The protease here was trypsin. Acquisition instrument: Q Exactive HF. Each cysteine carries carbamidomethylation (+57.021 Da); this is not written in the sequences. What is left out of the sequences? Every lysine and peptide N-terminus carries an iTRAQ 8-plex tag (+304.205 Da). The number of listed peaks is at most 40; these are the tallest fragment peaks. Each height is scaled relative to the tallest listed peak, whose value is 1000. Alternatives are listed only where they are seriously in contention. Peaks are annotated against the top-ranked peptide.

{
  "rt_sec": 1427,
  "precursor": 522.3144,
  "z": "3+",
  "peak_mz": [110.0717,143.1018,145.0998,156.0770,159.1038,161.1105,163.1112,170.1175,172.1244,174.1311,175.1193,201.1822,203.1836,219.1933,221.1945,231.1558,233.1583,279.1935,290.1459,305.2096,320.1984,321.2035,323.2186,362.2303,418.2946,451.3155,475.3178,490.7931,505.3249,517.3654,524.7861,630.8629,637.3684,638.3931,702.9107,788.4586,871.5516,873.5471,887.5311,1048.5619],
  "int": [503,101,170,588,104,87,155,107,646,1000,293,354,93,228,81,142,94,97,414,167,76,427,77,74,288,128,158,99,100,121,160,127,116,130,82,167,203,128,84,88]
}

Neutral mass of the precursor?
Take the m/z, subtract 1.00728, multiply what remains by 3, and you get 1563.921 Da.

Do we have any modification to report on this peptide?
Nope.

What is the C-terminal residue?
That is arginine (R).

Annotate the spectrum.
175.1193: y1, 290.1459: y2, 1048.5619: y6, 524.7861: y6^2, 418.2946: b1, 517.3654: b2, 638.3931: b6^2, 305.2096: cleaved tag

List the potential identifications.
* LVPNKDDR [0.95]

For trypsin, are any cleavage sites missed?
Missed after K5; count 1.